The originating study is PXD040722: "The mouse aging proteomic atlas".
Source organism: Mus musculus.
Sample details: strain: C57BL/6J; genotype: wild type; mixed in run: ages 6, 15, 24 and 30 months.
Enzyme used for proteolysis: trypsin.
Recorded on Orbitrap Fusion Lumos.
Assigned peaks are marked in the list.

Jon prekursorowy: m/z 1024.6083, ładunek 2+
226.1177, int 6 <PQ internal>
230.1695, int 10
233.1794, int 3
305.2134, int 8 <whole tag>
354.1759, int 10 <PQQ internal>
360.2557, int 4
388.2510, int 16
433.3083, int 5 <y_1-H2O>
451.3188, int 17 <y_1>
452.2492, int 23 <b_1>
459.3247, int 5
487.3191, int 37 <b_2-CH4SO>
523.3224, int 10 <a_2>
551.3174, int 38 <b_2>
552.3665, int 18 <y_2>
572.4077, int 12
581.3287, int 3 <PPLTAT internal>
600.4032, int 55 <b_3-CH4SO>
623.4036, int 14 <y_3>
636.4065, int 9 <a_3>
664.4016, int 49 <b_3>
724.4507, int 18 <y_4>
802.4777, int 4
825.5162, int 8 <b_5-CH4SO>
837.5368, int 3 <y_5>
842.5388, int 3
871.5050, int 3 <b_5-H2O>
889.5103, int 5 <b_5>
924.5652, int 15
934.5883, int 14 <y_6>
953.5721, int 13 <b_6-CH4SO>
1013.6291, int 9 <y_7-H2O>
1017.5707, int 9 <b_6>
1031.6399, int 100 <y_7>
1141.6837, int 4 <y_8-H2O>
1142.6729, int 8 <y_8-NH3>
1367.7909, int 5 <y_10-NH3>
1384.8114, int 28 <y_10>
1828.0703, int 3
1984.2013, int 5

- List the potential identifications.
  [+304.2071]-M[+15.9949]VIPQQPPLTATK[+304.2071] - confident, 99%